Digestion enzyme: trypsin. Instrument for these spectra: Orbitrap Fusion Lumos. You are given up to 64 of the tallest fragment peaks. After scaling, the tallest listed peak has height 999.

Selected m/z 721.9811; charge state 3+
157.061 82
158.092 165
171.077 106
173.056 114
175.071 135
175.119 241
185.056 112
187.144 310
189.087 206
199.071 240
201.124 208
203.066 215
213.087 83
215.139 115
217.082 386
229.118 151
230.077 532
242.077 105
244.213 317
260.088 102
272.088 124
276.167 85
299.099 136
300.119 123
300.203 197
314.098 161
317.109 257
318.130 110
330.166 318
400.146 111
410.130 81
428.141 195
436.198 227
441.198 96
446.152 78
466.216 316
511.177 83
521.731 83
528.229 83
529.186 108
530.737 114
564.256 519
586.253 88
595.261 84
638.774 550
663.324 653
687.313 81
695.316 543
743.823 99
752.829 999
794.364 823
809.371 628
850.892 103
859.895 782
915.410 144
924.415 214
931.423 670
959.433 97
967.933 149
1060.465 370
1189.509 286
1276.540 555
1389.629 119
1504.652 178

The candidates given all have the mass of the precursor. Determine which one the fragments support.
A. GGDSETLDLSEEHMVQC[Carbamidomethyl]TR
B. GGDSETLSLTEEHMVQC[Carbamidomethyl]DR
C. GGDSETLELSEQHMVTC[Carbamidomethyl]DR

Candidate A.

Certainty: 99%
Ion assignments: 158.092 y(1)-NH3+ | 173.056 int GD | 175.071 int DS-CO | 175.119 y(1)+ | 185.056 int DS-H2O | 187.144 int TL-CO | 189.087 int SE-CO | 199.071 int SE-H2O | 201.124 int LS | 203.066 int DS | 215.139 int TL | 217.082 int SE | 229.118 int LD | 230.077 b(3)+ | 242.077 int GDS-H2O | 260.088 int GDS | 276.167 y(2)+ | 299.099 b(4)-H2O+ | 300.119 int SET-H2O | 317.109 b(4)+ | 318.130 int SET | 330.166 int TLD | 428.141 b(5)-H2O+ | 436.198 y(3)+ | 446.152 b(5)+ | 466.216 y(7)++ | 521.731 y(8)-H2O++ | 529.186 b(6)-H2O+ | 530.737 y(8)++ | 564.256 y(4)+ | 586.253 y(9)-H2O++ | 595.261 y(9)++ | 638.774 y(10)++ | 663.324 y(5)+ | 695.316 y(11)++ | 743.823 y(12)-H2O++ | 752.829 y(12)++ | 794.364 y(6)+ | 809.371 y(13)++ | 850.892 y(14)-H2O++ | 859.895 y(14)++ | 915.410 y(15)-H2O++ | 924.415 y(15)++ | 931.423 y(7)+ | 967.933 y(16)++ | 1060.465 y(8)+ | 1189.509 y(9)+ | 1276.540 y(10)+ | 1389.629 y(11)+ | 1504.652 y(12)+